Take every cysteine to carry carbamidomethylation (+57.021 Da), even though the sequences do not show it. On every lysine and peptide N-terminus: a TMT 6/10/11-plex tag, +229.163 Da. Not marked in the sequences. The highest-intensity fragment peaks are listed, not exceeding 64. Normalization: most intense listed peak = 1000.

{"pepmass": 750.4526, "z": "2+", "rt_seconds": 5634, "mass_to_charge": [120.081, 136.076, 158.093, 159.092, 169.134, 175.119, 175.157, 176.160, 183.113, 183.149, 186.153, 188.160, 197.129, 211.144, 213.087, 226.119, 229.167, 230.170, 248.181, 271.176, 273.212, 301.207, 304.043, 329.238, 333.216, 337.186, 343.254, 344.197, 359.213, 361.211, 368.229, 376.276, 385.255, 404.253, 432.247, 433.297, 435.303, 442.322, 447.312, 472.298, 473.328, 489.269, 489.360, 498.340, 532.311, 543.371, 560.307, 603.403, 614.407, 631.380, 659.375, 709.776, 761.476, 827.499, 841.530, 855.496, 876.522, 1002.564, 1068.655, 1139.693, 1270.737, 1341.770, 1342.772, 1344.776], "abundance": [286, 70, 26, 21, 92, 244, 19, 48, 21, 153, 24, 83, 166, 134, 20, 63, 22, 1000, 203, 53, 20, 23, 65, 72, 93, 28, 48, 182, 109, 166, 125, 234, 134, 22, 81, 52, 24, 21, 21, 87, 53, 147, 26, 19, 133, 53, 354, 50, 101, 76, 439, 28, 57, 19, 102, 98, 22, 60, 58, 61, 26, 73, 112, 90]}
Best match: MAGAVPVFIPLR
Confidence: 99%
Lower-ranked matches: nothing close
Modifications: only the fixed ones | Elemental formula: C68[13C]4H119N16[15N]O15S | Error: +0.6 ppm | Matched intensity: 60% | Bond coverage: 9 of 11 | Protein match: Kynurenine--oxoglutarate transaminase 3 (Kyat3, Q71RI9) | Residues: 169-180 | Neutral mass: 1498.891 Da
Peak annotations:
mz,ion
175.119,y1
385.255,y3
498.340,y4
841.530,y7
1068.655,y10
1139.693,y11
361.211,b1
432.247,b2
489.269,b3
560.307,b4
659.375,b5
855.496,b7
1002.564,b8
158.093,y1-NH3
271.176,y2-NH3
368.229,y3-NH3
333.216,a1
404.253,a2
532.311,a4
631.380,a5
827.499,a7
344.197,internal PVF
120.081,immonium F
230.170,intact tag

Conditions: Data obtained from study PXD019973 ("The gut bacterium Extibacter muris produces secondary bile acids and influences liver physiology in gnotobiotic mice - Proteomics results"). Organism: Mus musculus. Peptides were produced with trypsin as the protease. Mass spectrometer: Q Exactive HF.